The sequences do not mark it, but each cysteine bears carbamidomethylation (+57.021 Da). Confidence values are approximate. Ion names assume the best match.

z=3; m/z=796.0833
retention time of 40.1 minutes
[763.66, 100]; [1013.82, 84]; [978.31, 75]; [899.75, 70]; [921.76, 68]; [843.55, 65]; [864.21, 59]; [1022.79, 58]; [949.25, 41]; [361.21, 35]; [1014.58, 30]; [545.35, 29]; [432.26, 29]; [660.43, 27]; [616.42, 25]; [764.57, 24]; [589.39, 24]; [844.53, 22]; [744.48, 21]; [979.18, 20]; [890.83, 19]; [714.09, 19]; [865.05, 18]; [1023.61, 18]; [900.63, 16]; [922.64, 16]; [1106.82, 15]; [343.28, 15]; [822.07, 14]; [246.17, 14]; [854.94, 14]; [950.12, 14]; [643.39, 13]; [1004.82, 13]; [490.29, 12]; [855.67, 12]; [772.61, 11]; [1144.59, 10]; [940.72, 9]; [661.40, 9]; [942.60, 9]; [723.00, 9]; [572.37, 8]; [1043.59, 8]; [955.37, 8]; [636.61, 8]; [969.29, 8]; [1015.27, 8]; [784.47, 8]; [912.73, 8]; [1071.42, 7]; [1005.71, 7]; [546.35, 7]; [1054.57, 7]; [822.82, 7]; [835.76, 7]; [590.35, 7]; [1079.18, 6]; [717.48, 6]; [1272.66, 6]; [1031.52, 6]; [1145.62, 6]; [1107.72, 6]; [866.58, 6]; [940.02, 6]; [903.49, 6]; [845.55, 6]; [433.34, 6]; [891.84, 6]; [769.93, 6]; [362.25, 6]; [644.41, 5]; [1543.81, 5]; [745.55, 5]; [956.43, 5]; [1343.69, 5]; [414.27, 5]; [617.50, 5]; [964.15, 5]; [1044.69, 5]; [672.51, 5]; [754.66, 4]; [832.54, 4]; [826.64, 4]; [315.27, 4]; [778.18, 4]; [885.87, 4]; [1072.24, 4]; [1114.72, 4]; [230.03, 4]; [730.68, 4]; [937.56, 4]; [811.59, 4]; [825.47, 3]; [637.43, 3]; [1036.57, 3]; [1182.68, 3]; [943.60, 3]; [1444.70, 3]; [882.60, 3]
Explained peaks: 246.17 -> y2; 361.21 -> y3; 432.26 -> y4; 545.35 -> y5; 616.42 -> y6; 744.48 -> y7; 843.55 -> y8; 942.60 -> y9; 1043.59 -> y10; 1114.72 -> y11; 778.18 -> y16^2; 835.76 -> y17^2; 864.21 -> y18^2; 899.75 -> y19^2; 949.25 -> y20^2; 1022.79 -> y21^2; 1079.18 -> y22^2; 490.29 -> b4; 589.39 -> b5; 660.43 -> b6; 717.48 -> b7; 832.54 -> b8; 903.49 -> b9; 1031.52 -> b10; 1144.59 -> b11; 1272.66 -> b13; 1343.69 -> b14; 672.51 -> b14^2; 1444.70 -> b15; 723.00 -> b15^2; 1543.81 -> b16; 772.61 -> b16^2; 822.07 -> b17^2; 921.76 -> b19^2; 978.31 -> b20^2; 1013.82 -> b21^2; 1106.82 -> b23^2; 414.27 -> y4-H2O; 825.47 -> y8-H2O; 572.37 -> b5-NH3; 643.39 -> b6-NH3; 714.09 -> b15-H2O^2; 763.66 -> b16-H2O^2; 1004.82 -> b21-H2O^2; 315.27 -> a3; 343.28 -> b3 or y3-H2O; 362.25 -> y3 isotope; 433.34 -> y4 isotope; 546.35 -> y5 isotope; 590.35 -> b5 isotope; 617.50 -> y6 isotope; 644.41 -> b6-NH3 isotope; 661.40 -> b6 isotope; 745.55 -> y7 isotope; 844.53 -> y8 isotope; 943.60 -> y9 isotope; 1044.69 -> y10 isotope; 1145.62 -> b11 isotope
Call: DNIFVAGDAQLGAATVVQAIADAR
Conf.: near certain, 99%
Calculated mass: 2385.2288 Da | Share of listed intensity explained: 75% | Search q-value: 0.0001 | Order taken from the database: D1-N2, G12-A13

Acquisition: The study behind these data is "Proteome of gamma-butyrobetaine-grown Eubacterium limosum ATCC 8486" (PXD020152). Sample from Eubacterium limosum. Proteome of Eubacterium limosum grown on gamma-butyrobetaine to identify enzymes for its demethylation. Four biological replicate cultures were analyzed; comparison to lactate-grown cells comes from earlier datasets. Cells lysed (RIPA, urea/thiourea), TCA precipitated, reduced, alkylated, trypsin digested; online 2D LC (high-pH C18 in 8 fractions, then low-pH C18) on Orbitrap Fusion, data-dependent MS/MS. Recorded for this sample: strain: ATCC 8486; genome: CP019962.1; material: cells; treatment: gamma-butyrobetaine as growth substrate; dose: 50 mM; medium: defined anaerobic low salt medium. Protein digestion was performed with trypsin. The spectra were recorded on Orbitrap Fusion. Fragments were measured at unit resolution, so match them within 0.5 m/z.